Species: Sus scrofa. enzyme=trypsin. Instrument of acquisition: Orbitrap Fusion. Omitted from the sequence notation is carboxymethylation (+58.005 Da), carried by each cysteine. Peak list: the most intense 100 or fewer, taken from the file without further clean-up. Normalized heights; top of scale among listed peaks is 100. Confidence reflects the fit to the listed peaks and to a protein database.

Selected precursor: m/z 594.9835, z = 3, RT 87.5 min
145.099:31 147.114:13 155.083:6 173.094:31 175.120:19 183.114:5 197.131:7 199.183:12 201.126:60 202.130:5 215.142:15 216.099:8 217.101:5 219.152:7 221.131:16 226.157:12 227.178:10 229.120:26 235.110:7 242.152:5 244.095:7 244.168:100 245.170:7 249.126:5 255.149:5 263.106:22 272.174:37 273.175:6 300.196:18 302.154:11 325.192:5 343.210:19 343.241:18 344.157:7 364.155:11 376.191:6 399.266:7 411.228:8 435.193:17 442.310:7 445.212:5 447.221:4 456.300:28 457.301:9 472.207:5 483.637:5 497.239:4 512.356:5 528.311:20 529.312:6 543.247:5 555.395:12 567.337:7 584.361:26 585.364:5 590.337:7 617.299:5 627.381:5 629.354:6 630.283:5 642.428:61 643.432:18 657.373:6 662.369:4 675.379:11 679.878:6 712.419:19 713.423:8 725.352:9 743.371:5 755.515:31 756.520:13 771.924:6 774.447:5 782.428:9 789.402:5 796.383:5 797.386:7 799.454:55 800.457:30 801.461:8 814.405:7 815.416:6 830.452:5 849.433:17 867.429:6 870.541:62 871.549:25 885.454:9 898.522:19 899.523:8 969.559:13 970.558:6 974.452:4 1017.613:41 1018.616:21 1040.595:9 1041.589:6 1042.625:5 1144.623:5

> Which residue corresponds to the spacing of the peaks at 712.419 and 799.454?
They sit 87.035 apart, and that matches serine (S) (residue mass 87.032).

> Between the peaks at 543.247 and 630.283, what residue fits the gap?
Between the peaks lies a gap of 87.036, matching serine (S), for which the residue mass is 87.032.

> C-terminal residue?
Arginine (R).

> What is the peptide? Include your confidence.
DLDQASLAAVSQQLAPR
Estimated confidence: 99%

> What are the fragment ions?
y1 at 175.12, a2 at 201.13, a2 isotope at 202.13, b2 at 229.12, int. AAV at 242.15, y2-NH3 at 255.15, y2 at 272.17, y2 isotope at 273.18, y3 at 343.21, y4 at 456.30, y4 isotope at 457.30, b4 at 472.21, b5 at 543.25, y5-NH3 at 567.34, y5 at 584.36, y5 isotope at 585.36, b6 at 630.28, y6 at 712.42, y6 isotope at 713.42, b7-H2O at 725.35, b7 at 743.37, y7-NH3 at 782.43, b8-H2O at 796.38, b8-NH3 at 797.39, y7 at 799.45, y7 isotope at 800.46, y7 2nd isotope at 801.46, b8 at 814.41, b9-H2O at 867.43, b9 at 885.45, y8 at 898.52, y8 isotope at 899.52, y9 at 969.56, y9 isotope at 970.56, y10 at 1040.60, y10 isotope at 1041.59
Looks chimeric with: ATFDISLVVPK, charge 2, m/z 595.35; its peaks: y1 at 147.11, b2 at 173.09, y2 at 244.17, y3 at 343.24, b4 at 435.19, y4 at 442.31, y5 at 555.40, y6 at 642.43, y7 at 755.52, y8 at 870.54, y9 at 1017.61